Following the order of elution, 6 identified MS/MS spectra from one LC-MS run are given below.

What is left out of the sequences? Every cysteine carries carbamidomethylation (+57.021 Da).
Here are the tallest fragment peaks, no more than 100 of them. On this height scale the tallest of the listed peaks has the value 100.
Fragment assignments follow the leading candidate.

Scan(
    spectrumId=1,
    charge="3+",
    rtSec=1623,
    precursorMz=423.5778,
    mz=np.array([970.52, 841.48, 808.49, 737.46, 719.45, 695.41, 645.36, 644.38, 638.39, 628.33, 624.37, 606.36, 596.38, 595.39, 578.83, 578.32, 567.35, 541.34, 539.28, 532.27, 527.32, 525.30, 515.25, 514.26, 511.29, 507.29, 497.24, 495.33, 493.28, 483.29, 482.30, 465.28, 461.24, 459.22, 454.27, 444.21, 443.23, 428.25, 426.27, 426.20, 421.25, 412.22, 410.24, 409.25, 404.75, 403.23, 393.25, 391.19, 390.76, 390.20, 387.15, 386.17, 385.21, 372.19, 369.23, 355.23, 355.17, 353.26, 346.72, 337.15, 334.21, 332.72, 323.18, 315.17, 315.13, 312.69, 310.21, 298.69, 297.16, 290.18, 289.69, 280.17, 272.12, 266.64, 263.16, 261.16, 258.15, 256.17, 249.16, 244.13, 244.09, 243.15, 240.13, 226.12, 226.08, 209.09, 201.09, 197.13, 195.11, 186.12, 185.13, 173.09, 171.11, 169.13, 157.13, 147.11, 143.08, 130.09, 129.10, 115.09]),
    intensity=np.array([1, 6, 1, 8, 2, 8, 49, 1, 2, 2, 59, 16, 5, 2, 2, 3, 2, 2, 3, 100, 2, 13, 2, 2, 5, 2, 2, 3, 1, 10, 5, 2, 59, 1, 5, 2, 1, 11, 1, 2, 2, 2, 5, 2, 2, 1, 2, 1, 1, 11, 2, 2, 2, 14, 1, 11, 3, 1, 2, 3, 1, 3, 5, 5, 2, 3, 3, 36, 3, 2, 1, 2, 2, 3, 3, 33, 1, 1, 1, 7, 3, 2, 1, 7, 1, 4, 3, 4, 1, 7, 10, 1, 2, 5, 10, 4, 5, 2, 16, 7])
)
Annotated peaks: 147.11 -> y1+, 261.16 -> y2+, 390.20 -> y3+, 461.24 -> y4+, 532.27 -> y5+, 266.64 -> y5++, 645.36 -> y6+, 323.18 -> y6++, 841.48 -> y8+, 421.25 -> y8++, 970.52 -> y9+, 578.32 -> y11++, 171.11 -> b2+, 428.25 -> b4+, 525.30 -> b5+, 263.16 -> b5++, 624.37 -> b6+, 312.69 -> b6++, 737.46 -> b7+, 369.23 -> b7++, 808.49 -> b8+, 404.75 -> b8++, 129.10 -> y1-H2O+, 130.09 -> y1-NH3+, 243.15 -> y2-H2O+, 244.13 -> y2-NH3+, 372.19 -> y3-H2O+, 443.23 -> y4-H2O+, 444.21 -> y4-NH3+, 514.26 -> y5-H2O+, 515.25 -> y5-NH3+, 628.33 -> y6-NH3+, 410.24 -> b4-H2O+, 507.29 -> b5-H2O+, 606.36 -> b6-H2O+, 719.45 -> b7-H2O+, 596.38 -> a6+, 115.09 -> int. AA-CO, 143.08 -> int. AA, 157.13 -> int. LA-CO, 169.13 -> int. PV-CO, 173.09 -> int. AE-CO, 185.13 -> int. LA, 186.12 -> int. GK, 197.13 -> int. PV, 201.09 -> int. AE, 226.08 -> int. EN-H2O, 240.13 -> int. KE-H2O, 244.09 -> int. EN, 256.17 -> int. LAA, 258.15 -> int. KE, 272.12 -> int. AAE, 297.16 -> int. GKE-H2O, 310.21 -> int. PVL, 315.13 -> int. AEN, 315.17 -> int. GKE, 355.23 -> int. VLAA, 385.21 -> int. LAAE, 386.17 -> int. AAEN, 412.22 -> int. GKEP, 454.27 -> int. KEPV
Shortlist:
1. LGKEPVLAAENK - 99%

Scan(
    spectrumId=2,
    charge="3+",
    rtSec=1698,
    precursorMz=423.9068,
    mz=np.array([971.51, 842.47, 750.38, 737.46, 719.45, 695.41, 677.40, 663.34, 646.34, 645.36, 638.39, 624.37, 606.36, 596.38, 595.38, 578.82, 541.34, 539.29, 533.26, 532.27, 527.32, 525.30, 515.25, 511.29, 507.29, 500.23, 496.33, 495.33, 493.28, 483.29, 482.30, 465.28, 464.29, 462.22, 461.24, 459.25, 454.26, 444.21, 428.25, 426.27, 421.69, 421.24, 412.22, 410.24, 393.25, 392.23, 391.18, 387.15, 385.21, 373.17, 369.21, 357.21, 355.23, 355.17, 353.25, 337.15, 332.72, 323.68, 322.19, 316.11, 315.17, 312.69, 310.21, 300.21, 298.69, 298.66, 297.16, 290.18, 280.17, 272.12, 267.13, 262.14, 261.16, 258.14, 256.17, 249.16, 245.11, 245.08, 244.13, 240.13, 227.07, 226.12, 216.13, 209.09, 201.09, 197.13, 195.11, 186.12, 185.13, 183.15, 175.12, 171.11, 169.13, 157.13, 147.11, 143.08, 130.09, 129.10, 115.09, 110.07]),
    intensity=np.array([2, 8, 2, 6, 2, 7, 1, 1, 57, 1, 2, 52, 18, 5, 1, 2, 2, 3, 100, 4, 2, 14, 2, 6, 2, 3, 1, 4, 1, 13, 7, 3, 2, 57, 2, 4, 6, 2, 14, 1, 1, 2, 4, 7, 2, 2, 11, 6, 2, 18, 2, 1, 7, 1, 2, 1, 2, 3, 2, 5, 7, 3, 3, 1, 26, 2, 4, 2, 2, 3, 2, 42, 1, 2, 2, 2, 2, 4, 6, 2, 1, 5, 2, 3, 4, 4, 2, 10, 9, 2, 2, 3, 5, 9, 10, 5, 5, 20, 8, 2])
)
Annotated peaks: 147.11 -> y1+, 262.14 -> y2+, 391.18 -> y3+, 462.22 -> y4+, 533.26 -> y5+, 267.13 -> y5++, 646.34 -> y6+, 323.68 -> y6++, 842.47 -> y8+, 971.51 -> y9+, 578.82 -> y11++, 171.11 -> b2+, 428.25 -> b4+, 525.30 -> b5+, 624.37 -> b6+, 312.69 -> b6++, 737.46 -> b7+, 129.10 -> y1-H2O+, 130.09 -> y1-NH3+, 244.13 -> y2-H2O+, 245.11 -> y2-NH3+, 373.17 -> y3-H2O+, 444.21 -> y4-H2O+, 515.25 -> y5-H2O+, 410.24 -> b4-H2O+, 507.29 -> b5-H2O+, 606.36 -> b6-H2O+, 719.45 -> b7-H2O+, 115.09 -> int. AA-CO, 143.08 -> int. AA, 157.13 -> int. LA-CO, 169.13 -> int. PV-CO, 185.13 -> int. LA, 186.12 -> int. GK, 197.13 -> int. PV, 201.09 -> int. AE, 227.07 -> int. EN[Deamidated]-H2O, 245.08 -> int. EN[Deamidated], 256.17 -> int. LAA, 258.14 -> int. KE, 272.12 -> int. AAE, 297.16 -> int. GKE-H2O, 310.21 -> int. PVL, 315.17 -> int. GKE, 316.11 -> int. AEN[Deamidated], 355.23 -> int. VLAA, 385.21 -> int. LAAE, 387.15 -> int. AAEN[Deamidated], 412.22 -> int. GKEP, 454.26 -> int. KEPV
Shortlist:
1. LGKEPVLAAEN[Deamidated]K - 99%

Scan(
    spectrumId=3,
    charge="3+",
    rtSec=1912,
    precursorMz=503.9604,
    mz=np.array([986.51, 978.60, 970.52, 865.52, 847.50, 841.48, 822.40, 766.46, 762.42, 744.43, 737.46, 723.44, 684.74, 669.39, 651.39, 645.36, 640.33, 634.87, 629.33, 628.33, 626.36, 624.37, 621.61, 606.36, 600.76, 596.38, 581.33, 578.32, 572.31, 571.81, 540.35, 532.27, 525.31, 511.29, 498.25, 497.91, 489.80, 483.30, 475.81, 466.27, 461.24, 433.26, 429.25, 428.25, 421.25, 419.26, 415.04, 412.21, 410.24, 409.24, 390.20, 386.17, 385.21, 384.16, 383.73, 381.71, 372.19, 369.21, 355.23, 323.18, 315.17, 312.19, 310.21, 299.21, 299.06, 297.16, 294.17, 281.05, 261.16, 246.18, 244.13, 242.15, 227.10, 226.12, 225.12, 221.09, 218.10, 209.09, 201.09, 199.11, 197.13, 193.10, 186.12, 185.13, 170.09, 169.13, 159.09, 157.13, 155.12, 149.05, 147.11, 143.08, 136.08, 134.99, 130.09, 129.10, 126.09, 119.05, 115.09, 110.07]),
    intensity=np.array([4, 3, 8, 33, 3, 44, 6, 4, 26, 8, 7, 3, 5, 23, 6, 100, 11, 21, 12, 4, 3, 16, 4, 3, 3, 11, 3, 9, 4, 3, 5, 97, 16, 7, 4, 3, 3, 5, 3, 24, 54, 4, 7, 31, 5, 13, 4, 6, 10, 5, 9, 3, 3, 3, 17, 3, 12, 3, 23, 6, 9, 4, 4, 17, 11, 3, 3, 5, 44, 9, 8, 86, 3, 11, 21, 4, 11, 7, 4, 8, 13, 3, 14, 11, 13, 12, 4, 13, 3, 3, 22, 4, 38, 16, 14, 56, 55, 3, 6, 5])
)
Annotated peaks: 147.11 -> y1+, 261.16 -> y2+, 390.20 -> y3+, 461.24 -> y4+, 532.27 -> y5+, 645.36 -> y6+, 323.18 -> y6++, 744.43 -> y7+, 841.48 -> y8+, 421.25 -> y8++, 970.52 -> y9+, 578.32 -> y11++, 634.87 -> y12++, 242.15 -> b2+, 355.23 -> b3+, 540.35 -> b5+, 669.39 -> b6+, 766.46 -> b7+, 383.73 -> b7++, 865.52 -> b8+, 433.26 -> b8++, 978.60 -> b9+, 489.80 -> b9++, 129.10 -> y1-H2O+, 130.09 -> y1-NH3+, 244.13 -> y2-NH3+, 372.19 -> y3-H2O+, 628.33 -> y6-NH3+, 225.12 -> b2-NH3+, 651.39 -> b6-H2O+, 847.50 -> b8-H2O+, 115.09 -> int. AA-CO, 143.08 -> int. AA, 157.13 -> int. LA-CO, 169.13 -> int. PV-CO, 185.13 -> int. LA, 186.12 -> int. GK, 197.13 -> int. PV, 199.11 -> int. EP-CO, 201.09 -> int. AE, 209.09 -> int. EP-H2O, 227.10 -> int. EP, 297.16 -> int. GKE-H2O, 299.21 -> int. KLG, 310.21 -> int. PVL, 315.17 -> int. GKE, 385.21 -> int. LAAE, 386.17 -> int. AAEN, 428.25 -> int. LGKE, 581.33 -> int. PVLAAE
Shortlist:
1. [Acetyl]-AKLGKEPVLAAENK - 99%

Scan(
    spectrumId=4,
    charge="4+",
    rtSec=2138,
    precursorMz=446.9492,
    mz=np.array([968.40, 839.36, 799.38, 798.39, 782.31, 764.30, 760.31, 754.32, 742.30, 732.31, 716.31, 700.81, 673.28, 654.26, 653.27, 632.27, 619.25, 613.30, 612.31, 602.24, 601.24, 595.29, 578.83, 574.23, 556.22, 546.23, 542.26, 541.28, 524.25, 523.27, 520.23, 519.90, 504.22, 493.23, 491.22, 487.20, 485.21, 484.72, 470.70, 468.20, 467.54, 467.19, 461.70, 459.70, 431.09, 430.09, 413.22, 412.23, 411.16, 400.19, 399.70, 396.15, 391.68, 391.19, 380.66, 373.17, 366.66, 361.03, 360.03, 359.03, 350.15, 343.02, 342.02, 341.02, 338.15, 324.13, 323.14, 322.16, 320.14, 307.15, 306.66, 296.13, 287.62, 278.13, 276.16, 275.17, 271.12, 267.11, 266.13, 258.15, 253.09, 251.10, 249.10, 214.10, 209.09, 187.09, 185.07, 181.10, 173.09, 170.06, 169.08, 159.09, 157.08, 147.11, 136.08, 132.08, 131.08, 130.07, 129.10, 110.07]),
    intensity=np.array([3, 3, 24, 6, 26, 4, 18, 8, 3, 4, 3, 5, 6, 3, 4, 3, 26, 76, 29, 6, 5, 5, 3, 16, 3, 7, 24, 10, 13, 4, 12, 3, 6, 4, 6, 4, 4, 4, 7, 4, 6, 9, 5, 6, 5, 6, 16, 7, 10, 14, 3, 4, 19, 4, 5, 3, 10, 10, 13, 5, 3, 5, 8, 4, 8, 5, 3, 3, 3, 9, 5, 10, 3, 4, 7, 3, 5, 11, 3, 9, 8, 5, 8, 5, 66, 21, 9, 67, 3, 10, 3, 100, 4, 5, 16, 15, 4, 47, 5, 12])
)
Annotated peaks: 147.11 -> y1+, 276.16 -> y2+, 413.22 -> y3+, 542.26 -> y4+, 613.30 -> y5+, 307.15 -> y5++, 799.38 -> y6+, 400.19 -> y6++, 493.23 -> y7++, 632.27 -> y9++, 700.81 -> y10++, 467.54 -> y10+++, 491.22 -> y11+++, 520.23 -> y12+++, 129.10 -> y1-H2O+, 258.15 -> y2-H2O+, 524.25 -> y4-H2O+, 595.29 -> y5-H2O+, 391.19 -> y6-H2O++, 391.68 -> y6-NH3++, 484.72 -> y7-NH3++, 209.09 -> b2-H2O+, 296.13 -> b3-H2O+, 504.22 -> b5-H2O+, 619.25 -> b6-H2O+, 782.31 -> b7-H2O+, 968.40 -> b8-H2O+, 249.10 -> int. EH-H2O, 253.09 -> int. HD, 267.11 -> int. EH, 320.14 -> int. AEH-H2O, 322.16 -> int. YW-CO, 324.13 -> int. AHD, 338.15 -> int. AEH, 350.15 -> int. YW, 373.17 -> int. WW, 396.15 -> int. EHQ[Deamidated], 411.16 -> int. SAHD, 467.19 -> int. AEHQ[Deamidated], 487.20 -> int. AHDY, 602.24 -> int. HDYW, 110.07 -> H immonium, 136.08 -> Y immonium, 159.09 -> W immonium
Shortlist:
1. EPSAHDYWWAEHQ[Deamidated]K - 99%

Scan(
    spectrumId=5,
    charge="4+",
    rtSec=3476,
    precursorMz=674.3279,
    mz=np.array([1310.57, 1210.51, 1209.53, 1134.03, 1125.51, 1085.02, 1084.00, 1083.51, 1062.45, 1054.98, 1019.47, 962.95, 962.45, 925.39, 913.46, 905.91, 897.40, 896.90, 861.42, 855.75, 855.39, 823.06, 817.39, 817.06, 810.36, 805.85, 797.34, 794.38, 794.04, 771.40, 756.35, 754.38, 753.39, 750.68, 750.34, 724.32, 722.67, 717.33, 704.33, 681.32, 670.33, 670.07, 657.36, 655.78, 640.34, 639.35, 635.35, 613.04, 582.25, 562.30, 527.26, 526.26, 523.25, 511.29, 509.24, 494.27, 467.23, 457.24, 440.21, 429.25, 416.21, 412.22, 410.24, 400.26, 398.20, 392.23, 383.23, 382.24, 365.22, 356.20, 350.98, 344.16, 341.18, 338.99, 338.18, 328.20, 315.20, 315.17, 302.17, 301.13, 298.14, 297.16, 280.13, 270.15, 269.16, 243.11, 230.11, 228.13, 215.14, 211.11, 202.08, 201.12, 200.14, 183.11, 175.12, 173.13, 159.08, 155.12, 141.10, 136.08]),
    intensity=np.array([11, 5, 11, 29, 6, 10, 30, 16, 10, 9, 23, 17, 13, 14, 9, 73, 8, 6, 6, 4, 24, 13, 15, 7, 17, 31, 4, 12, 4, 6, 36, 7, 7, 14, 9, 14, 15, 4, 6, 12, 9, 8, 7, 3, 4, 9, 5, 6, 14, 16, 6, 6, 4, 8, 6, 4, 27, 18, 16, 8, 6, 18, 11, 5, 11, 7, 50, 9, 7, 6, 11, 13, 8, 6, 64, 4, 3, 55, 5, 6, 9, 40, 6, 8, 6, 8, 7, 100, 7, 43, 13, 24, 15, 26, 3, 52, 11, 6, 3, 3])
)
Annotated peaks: 175.12 -> y1+, 338.18 -> y2+, 467.23 -> y3+, 582.25 -> y4+, 681.32 -> y5+, 810.36 -> y6+, 925.39 -> y7+, 1062.45 -> y8+, 1209.53 -> y9+, 1310.57 -> y10+, 655.78 -> y10++, 724.32 -> y11++, 805.85 -> y12++, 855.39 -> y13++, 905.91 -> y14++, 962.45 -> y15++, 1019.47 -> y16++, 1054.98 -> y17++, 1083.51 -> y18++, 722.67 -> y18+++, 1134.03 -> y19++, 756.35 -> y19+++, 794.04 -> y20+++, 823.06 -> y21+++, 228.13 -> b2+, 315.17 -> b3+, 657.36 -> b7+, 771.40 -> b8+, 797.34 -> y12-NH3++, 896.90 -> y14-H2O++, 897.40 -> y14-NH3++, 1125.51 -> y19-NH3++, 211.11 -> b2-NH3+, 297.16 -> b3-H2O+, 298.14 -> b3-NH3+, 410.24 -> b4-H2O+, 511.29 -> b5-H2O+, 639.35 -> b7-H2O+, 640.34 -> b7-NH3+, 753.39 -> b8-H2O+, 754.38 -> b8-NH3+, 200.14 -> a2+, 670.07 -> precursor-NH3++++, 159.08 -> int. TG, 173.13 -> int. SL-CO, 183.11 -> int. SL-H2O, 201.12 -> int. SL, 202.08 -> int. NS, 215.14 -> int. LT, 230.11 -> int. TGA, 243.11 -> int. GAN, 301.13 -> int. YH, 302.17 -> int. SLT, 344.16 -> int. TGAN, 356.20 -> int. GANI, 416.21 -> int. NSLT, 136.08 -> Y immonium, 670.33 -> precursor-NH3++++ 13C, 962.95 -> y15++ 13C, 1084.00 -> y18++ 13C
Shortlist:
1. INSLTGANITVYHTFHDEVDEYR - 99%

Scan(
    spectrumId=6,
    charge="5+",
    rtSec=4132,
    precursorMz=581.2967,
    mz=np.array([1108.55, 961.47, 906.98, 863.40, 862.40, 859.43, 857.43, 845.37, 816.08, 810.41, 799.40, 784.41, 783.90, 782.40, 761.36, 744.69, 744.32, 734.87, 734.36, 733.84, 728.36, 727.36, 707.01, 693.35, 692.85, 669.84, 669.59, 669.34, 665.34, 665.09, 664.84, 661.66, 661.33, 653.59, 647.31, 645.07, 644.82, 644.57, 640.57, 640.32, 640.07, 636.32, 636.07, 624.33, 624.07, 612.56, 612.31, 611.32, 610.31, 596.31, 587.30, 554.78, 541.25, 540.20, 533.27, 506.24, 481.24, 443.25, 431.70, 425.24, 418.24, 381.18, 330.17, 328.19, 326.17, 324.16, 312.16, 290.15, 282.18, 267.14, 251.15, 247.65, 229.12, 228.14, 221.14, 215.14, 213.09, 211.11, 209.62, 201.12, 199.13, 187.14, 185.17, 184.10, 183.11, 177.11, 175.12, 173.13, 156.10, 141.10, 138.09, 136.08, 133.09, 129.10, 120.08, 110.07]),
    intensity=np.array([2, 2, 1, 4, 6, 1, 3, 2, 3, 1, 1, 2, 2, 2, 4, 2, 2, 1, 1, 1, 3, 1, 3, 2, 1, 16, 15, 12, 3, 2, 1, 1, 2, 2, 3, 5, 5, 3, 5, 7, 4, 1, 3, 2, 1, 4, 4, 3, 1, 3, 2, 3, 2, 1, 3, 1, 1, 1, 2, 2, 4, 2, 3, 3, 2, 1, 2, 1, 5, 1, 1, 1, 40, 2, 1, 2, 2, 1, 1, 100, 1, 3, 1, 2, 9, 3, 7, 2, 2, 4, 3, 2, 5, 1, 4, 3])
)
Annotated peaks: 175.12 -> y1+, 290.15 -> y2+, 418.24 -> y3+, 209.62 -> y3++, 533.27 -> y4+, 267.14 -> y4++, 647.31 -> y5+, 324.16 -> y5++, 761.36 -> y6+, 381.18 -> y6++, 862.40 -> y7+, 431.70 -> y7++, 961.47 -> y8+, 481.24 -> y8++, 1108.55 -> y9+, 554.78 -> y9++, 611.32 -> y10++, 692.85 -> y11++, 728.36 -> y12++, 661.33 -> y16+++, 707.01 -> y17+++, 782.40 -> y19+++, 816.08 -> y20+++, 229.12 -> b2+, 328.19 -> b3+, 845.37 -> y7-NH3+, 211.11 -> b2-H2O+, 201.12 -> a2+, 187.14 -> int. TL-CO, 215.14 -> int. TL, 251.15 -> int. LH, 330.17 -> int. VET, 443.25 -> int. LVET, 110.07 -> H immonium, 120.08 -> F immonium, 136.08 -> Y immonium, 693.35 -> y11++ 13C
Shortlist:
1. DLVETLLHEM[Oxidation]IHAYLFVTNNDKDR - 99%

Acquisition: Organism of origin: Homo sapiens. Proteins were subjected to digestion with trypsin. The fragments were produced by HCD.